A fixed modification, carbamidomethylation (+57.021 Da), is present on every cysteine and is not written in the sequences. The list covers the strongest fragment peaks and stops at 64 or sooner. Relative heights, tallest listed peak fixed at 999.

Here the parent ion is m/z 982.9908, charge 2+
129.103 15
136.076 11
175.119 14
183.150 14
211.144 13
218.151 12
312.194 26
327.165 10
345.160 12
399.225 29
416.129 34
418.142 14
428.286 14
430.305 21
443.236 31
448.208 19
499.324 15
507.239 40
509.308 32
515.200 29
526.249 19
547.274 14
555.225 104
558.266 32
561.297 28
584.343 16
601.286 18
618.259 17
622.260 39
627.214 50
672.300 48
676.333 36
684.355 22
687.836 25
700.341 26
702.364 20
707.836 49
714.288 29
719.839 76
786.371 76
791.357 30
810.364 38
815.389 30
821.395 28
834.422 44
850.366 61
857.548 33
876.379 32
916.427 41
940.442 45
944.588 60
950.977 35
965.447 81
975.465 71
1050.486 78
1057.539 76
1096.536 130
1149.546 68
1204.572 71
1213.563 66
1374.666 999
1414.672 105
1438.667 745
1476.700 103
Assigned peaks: 175.119 (y1 +R), 507.239 (y4 +AM[Oxidation]N), 622.260 (y5 +D), 850.366 (y7 +LD), 1050.486 (y9 +SI), 1213.563 (y10 +Y), 1438.667 (y13 +PGA), 719.839 (y13(2+)), 443.236 (y4-CH4SO), 558.266 (y5-CH4SO), 786.371 (y7-CH4SO), 1374.666 (y13-CH4SO), 687.836 (y13-CH4SO(2+)), 509.308 (b5-H2O), 312.194 (internal PIT), 327.165 (internal TPGA), 399.225 (internal SPIT), 136.076 (imm(Y))
Ranking:
* KSPITPGAYSILDDAM[Oxidation]NR 0.90
Intensity explained: 57% | Cleavages seen: 7 of 17 | Protein match: Uncharacterized protein (BN1205_103255, A0A0F7USK3) | Protein's organism: Toxoplasma gondii | Precursor neutral mass: 1963.967 Da

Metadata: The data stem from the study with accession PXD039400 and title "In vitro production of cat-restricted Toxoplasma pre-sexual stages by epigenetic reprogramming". The study covers Homo sapiens and Toxoplasma gondii RH. Sample conditions: strain: RH AP2XII-1 mAID / AP2XI-2 mAID; material: infected human foreskin fibroblast cells; genotype: AP2XII-1 and AP2XI-2 conditional double knockdown (auxin-inducible degron); treatment: indole-3-acetic acid (AP2 depletion); time: 48 h; medium: DMEM with 10% fetal bovine serum. Cleaved with trypsin. Tandem mass spectra were obtained on Q Exactive HF.